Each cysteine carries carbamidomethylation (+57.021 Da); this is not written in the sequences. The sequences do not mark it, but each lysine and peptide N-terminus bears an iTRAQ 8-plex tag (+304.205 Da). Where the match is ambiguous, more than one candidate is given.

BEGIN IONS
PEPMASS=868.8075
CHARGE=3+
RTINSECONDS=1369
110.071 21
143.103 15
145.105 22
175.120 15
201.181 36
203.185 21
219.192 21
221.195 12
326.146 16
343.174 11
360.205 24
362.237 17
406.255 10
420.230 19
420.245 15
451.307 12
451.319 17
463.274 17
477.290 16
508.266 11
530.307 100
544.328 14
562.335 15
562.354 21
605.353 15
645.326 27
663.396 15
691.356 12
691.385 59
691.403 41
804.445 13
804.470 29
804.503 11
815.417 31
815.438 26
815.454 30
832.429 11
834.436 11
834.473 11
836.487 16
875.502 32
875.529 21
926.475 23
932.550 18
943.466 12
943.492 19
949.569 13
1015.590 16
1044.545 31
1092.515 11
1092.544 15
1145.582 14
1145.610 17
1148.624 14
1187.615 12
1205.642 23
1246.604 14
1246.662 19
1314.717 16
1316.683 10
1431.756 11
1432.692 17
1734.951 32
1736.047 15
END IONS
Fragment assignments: 451.319 y1 +K | 836.487 y4 +EQQ | 949.569 y5 +L | 406.255 b1 +T | 477.290 b2 +A | 605.353 b3 +Q | 834.473 b5 +TQ | 1092.544 b7 +EE | 1205.642 b8 +L | 562.354 y2-NH3 | 932.550 y5-NH3 | 691.385 y9-H2O++ | 1187.615 b8-H2O | 110.071 H immonium
Top candidate: TAQTQEELLAEHLEQQK
Estimated confidence: almost certain, 99%
Chemical formula: C98[13C]14H186N30[15N]2O38 | Mass error: -0.4 ppm | Order not shown by the fragments: T4-Q5, L9-H12, E14-Q16

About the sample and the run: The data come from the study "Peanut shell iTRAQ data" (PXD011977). Organism(s): Arachis hypogaea. Conditions of this sample: run type: fraction series; material: shell; extract: high-pH reversed-phase peptide fraction; itraq channels: mixed treatment conditions. Enzymatic digestion was performed using trypsin. The spectra were recorded on TripleTOF 5600.